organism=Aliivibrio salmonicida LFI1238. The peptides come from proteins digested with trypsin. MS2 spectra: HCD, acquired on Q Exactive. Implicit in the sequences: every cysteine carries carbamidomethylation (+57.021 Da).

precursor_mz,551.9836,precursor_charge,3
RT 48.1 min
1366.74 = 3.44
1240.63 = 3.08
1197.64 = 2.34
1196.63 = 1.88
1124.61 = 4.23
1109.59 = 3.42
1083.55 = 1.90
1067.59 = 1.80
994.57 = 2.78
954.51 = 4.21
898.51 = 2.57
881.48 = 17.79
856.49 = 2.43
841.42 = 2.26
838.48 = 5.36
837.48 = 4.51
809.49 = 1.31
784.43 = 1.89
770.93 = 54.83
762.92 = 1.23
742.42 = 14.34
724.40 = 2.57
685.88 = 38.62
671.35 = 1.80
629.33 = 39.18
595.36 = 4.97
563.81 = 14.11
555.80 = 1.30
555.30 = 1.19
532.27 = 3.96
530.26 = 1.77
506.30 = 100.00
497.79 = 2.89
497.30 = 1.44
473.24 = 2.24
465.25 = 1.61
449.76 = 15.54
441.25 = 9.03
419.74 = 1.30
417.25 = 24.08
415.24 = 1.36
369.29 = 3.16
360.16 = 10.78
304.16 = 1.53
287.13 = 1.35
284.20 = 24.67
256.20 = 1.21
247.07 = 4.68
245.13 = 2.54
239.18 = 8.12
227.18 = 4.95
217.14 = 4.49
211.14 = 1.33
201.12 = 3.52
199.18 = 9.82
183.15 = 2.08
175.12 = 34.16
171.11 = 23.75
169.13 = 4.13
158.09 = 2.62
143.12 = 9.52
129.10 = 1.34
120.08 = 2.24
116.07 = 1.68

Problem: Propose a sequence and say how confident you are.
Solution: IGLLMDIPLRDIER (confidence 99%)

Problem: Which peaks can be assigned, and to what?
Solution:
- y1, 175.12
- y2, 304.16
- y3, 417.25
- y4, 532.27
- y7, 898.51
- y7²⁺, 449.76
- y8²⁺, 506.30
- y9²⁺, 563.81
- y10²⁺, 629.33
- y11²⁺, 685.88
- y12²⁺, 742.42
- y13²⁺, 770.93
- b2, 171.11
- b3, 284.20
- y1-NH3, 158.09
- y2-NH3, 287.13
- y5-NH3, 671.35
- y6-NH3, 784.43
- y7-NH3, 881.48
- y7-NH3²⁺, 441.25
- y8-NH3, 994.57
- y8-H2O²⁺, 497.30
- y8-NH3²⁺, 497.79
- y9-NH3, 1109.59
- y9-NH3²⁺, 555.30
- y10-NH3, 1240.63
- a2, 143.12
- a3, 256.20
- int(IP-CO), 183.15
- int(LL-CO), 199.18
- int(IP), 211.14
- int(LM-CO), 217.14
- int(LL), 227.18
- int(LM), 245.13
- int(MD), 247.07
- int(LMD), 360.16
- int(GLLM), 415.24
- int(LLMD), 473.24
- int(PLRDI), 595.36
- int(PLRDIE), 724.40
- y9-NH3²⁺+i, 555.80